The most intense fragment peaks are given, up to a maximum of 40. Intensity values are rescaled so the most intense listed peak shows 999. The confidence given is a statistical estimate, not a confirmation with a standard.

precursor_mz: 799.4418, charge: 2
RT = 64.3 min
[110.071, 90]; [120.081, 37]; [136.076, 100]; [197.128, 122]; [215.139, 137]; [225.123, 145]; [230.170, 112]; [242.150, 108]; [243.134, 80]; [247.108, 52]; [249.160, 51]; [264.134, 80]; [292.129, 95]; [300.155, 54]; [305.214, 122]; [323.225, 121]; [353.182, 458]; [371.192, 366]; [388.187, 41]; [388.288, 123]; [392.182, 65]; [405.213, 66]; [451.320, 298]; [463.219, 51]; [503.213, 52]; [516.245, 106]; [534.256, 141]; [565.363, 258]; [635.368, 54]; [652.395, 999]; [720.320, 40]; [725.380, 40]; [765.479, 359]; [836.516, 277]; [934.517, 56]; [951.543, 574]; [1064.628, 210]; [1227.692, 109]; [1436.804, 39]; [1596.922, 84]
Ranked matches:
- ELQYIDAISNK[TMTpro] (confidence 99%)
Precursor mass error: +0.4 ppm
Share of listed intensity explained: 84%
Cleavages seen: 9 of 10
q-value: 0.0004
Observed mass: 1596.869 Da
Explained peaks: 451.32 (y1) | 565.36 (y2) | 652.40 (y3) | 765.48 (y4) | 836.52 (y5) | 951.54 (y6) | 1064.63 (y7) | 1227.69 (y8) | 243.13 (b2) | 371.19 (b3) | 534.26 (b4) | 635.37 (y3-NH3) | 934.52 (y6-NH3) | 225.12 (b2-H2O) | 353.18 (b3-H2O) | 516.25 (b4-H2O) | 215.14 (a2) | 242.15 (LQ internal) | 264.13 (QY-CO internal) | 292.13 (QY internal) | 300.16 (IDA internal) | 392.18 (YID internal) | 405.21 (LQY internal) | 463.22 (YIDA internal) | 136.08 (immonium Y) | 305.21 (whole tag)

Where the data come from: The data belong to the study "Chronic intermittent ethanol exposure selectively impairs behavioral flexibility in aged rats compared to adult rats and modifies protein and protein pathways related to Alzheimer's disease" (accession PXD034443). The specimen is from Rattus norvegicus. Recorded for this sample: material: hippocampus; time: young adult (8 weeks old at start); tmt mix: ethanol gavage and water gavage rats; fraction: 17. Digestion enzyme: trypsin. Analysis was carried out on Q Exactive HF.